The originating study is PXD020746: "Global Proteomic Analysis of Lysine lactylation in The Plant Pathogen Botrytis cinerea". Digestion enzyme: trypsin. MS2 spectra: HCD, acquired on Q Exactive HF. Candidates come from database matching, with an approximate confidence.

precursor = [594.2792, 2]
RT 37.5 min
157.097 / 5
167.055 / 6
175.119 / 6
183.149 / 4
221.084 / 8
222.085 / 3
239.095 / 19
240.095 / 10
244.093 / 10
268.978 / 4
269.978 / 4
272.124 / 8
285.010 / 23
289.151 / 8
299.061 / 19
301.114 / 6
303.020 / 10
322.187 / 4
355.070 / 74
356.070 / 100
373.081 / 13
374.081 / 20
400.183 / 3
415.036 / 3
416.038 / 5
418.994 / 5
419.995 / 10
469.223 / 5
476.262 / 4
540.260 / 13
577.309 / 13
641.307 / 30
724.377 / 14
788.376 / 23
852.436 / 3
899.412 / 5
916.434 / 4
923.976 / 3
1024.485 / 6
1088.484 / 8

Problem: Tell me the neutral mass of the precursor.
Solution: 1186.544 Da, the result of (m/z minus 1.00728) times 2.

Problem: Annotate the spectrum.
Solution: 157.097 [b(2)], 175.119 [y(1)], 272.124 [b(3)], 301.114 [int GDQ], 322.187 [y(2)], 400.183 [b(4)], 469.223 [y(3)], 476.262 [y(4)-CH4SO], 540.260 [y(4)], 577.309 [y(5)-CH4SO], 641.307 [y(5)], 724.377 [y(6)-CH4SO], 788.376 [y(6)], 852.436 [y(7)-CH4SO], 899.412 [y(7)-NH3], 916.434 [y(7)], 1024.485 [y(9)-CH4SO], 1088.484 [y(9)]

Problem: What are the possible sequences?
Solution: VGDQFTAM[+15.9949]FR (almost certain, 99%)